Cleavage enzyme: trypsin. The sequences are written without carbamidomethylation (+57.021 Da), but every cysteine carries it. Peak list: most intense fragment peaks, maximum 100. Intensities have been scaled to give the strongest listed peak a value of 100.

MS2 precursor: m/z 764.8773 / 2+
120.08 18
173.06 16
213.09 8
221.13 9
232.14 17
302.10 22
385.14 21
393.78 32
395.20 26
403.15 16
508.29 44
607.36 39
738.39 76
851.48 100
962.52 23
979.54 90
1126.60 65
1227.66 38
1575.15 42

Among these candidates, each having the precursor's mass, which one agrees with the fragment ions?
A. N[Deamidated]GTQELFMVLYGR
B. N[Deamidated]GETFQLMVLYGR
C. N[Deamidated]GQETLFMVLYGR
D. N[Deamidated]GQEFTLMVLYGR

Selected: B, N[Deamidated]GETFQLMVLYGR.

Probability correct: 0.98
What each peak is:
ion	m/z
imm F	120.08
b2	173.06
y2	232.14
b3	302.10
b4-H2O	385.14
y3	395.20
b4	403.15
y4	508.29
y5	607.36
y6	738.39
y7	851.48
y8-NH3	962.52
y8	979.54
y9	1126.60
y10	1227.66